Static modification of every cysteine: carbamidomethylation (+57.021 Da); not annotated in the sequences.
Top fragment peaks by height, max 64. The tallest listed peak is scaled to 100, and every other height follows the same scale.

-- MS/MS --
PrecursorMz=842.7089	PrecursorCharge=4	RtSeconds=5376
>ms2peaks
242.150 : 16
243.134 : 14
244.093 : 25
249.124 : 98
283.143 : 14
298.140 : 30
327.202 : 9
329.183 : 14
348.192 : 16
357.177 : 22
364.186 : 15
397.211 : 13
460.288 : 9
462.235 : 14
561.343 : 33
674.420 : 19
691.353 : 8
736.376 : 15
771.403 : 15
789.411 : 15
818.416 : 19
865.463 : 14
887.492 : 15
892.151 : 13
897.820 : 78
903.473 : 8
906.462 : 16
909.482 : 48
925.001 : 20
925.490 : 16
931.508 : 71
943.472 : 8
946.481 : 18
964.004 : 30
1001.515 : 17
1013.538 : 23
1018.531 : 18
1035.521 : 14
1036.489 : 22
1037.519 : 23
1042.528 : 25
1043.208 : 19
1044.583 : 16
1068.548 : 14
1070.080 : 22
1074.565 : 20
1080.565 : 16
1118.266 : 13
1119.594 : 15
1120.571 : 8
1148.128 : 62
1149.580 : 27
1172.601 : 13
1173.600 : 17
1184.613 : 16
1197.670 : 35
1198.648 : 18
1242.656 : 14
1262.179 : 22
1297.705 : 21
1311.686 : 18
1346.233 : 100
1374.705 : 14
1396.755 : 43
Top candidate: TFVNITPAEVGVLVGKDRSSFYVNGLTLGGQK isolated at M+1
Match confidence: 0.90
Next best: none
Mods: none
Share of listed intensity explained: 50%
Backbone bonds with an ion: 13 of 31
Source protein: Profilin-1 (PFN1, P07737)
Taxon: Homo sapiens
Measured neutral mass: 3366.806 Da (M+1 peak)
Stretches of unproven order: T1-F2, P7-A8, G11-V12, G15-V23, G25-K32
Identified fragments:
1346.233 y26++
249.124 b2
897.820 y26+++
931.508 y27+++
1148.128 y22++
1396.755 y27++
1197.670 y23++
298.140 internal-PAE
964.004 y18++
1013.538 y19++
1070.080 y20++
357.177 internal-AEVG
1262.179 y24++
1297.705 b24++
348.192 b3
887.492 y9
865.463 b24+++
462.235 b4
329.183 internal-NIT
397.211 internal-PAEV
327.202 internal-VNI

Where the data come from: The sample material stems from Homo sapiens. The sample: material: lung tissue; clinical group: lung adenocarcinoma tumor; method: nanoLC-MS/MS, Q Exactive Plus, data-dependent, label-free. Proteolytic enzyme: trypsin. Tandem mass spectra were obtained by HCD.